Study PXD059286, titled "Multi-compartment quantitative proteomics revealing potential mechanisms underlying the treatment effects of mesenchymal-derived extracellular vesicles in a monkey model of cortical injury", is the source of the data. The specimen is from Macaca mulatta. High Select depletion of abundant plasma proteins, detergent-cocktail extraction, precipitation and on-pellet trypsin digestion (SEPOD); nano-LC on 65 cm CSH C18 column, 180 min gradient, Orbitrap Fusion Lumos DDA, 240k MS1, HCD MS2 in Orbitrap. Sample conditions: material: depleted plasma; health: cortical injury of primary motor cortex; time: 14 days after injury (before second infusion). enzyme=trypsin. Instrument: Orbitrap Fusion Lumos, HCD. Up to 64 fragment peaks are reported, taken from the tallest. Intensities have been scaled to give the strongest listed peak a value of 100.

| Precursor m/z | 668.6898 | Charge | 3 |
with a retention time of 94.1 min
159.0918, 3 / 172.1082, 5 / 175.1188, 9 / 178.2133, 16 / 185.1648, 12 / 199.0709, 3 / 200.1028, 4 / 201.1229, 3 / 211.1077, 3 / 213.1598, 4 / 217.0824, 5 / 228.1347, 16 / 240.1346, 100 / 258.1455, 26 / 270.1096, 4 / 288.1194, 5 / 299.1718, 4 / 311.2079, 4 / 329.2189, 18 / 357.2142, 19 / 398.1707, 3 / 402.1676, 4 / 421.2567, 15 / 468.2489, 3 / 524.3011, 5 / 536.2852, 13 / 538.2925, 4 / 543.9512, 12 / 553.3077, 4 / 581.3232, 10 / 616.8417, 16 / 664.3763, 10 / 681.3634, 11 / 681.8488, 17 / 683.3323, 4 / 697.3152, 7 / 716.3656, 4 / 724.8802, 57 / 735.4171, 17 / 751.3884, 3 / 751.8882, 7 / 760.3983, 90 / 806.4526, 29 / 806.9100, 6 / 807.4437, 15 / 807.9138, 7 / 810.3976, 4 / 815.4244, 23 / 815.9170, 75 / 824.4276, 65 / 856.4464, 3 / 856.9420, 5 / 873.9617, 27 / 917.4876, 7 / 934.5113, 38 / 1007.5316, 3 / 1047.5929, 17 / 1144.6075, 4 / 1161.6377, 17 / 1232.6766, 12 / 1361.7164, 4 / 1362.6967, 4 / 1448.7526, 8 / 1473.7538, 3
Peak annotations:
b3-H2O	240.1346
y14²⁺	760.3983
y15-NH3²⁺	815.9170
y15²⁺	824.4276
y13²⁺	724.8802
y8	934.5113
y7	806.4526
y16²⁺	873.9617
b3	258.1455
y15-H2O²⁺	815.4244
b4	357.2142
a4	329.2189
y6	735.4171
y9	1047.5929
y10	1161.6377
y11²⁺	616.8417
internal VQ	228.1347
y3	421.2567
y4	536.2852
internal LV-CO	185.1648
y11	1232.6766
y12²⁺	681.3634
y5	664.3763
y10²⁺	581.3232
y1	175.1188
y13	1448.7526
y8-NH3	917.4876
y14-NH3²⁺	751.8882
internal ASE	288.1194
internal SE	217.0824
b17-H2O²⁺	856.9420
internal QA-CO	172.1082
y9²⁺	524.3011
y13-NH3²⁺	716.3656
y10-NH3	1144.6075
internal ASE-H2O	270.1096
internal LV	213.1598
y12	1361.7164
internal QA	200.1028
internal VQA	299.1718
y14-H2O²⁺	751.3884
internal SE-H2O	199.0709
b5-NH3	468.2489
internal SL	201.1229
Matches:
1. GSLVQASEANLQAAKDFVR, confident, 99%
Mods: none | Formula: C86H142N26O29 | Calculated monoisotopic mass: 2003.0436 Da | Mass error: +2.0 ppm | Explained intensity: 87% | Cleavages seen: 15 of 18 | Measured neutral mass: 2003.048 Da